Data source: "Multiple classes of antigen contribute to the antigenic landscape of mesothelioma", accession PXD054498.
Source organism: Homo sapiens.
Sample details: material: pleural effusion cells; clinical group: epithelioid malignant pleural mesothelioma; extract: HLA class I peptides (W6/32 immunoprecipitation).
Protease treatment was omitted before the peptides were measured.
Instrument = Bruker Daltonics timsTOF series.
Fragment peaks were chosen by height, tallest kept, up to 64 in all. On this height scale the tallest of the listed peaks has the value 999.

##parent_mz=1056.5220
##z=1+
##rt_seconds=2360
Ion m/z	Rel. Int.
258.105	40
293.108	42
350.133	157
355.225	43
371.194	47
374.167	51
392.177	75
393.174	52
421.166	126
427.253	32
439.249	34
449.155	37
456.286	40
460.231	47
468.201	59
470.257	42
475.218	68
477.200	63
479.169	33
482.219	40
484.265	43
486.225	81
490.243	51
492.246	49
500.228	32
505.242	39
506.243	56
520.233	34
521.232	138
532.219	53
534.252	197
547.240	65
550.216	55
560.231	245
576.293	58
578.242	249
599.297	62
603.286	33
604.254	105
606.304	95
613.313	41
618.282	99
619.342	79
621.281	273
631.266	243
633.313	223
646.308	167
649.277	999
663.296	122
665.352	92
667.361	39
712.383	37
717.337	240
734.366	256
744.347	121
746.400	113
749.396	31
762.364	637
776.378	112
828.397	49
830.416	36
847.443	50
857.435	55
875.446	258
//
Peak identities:
ion	m/z
internal EGA	258.105
internal YE	293.108
internal YEG	350.133
internal EGAL	371.194
b3	392.177
internal YEGA	421.166
b4	521.232
b5-H2O	560.231
b5	578.242
a6	621.281
b6-H2O	631.266
b6	649.277
y6	665.352
a7	734.366
b7-H2O	744.347
b7	762.364
y7	828.397
a8	847.443
b8-H2O	857.435
b8	875.446
Proposed sequence: EVYEGALLY
Confidence: 99%
Next best: none close
PTMs: none; Chemical formula: C50H73N9O16; Calculated monoisotopic mass: 1055.5175 Da; Share of listed intensity explained: 57%; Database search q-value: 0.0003; Protein: Kelch-like protein 22 (KLHL22, Q53GT1); Protein positions: 212-220; Protein's organism: Homo sapiens; Neutral mass: 1055.515 Da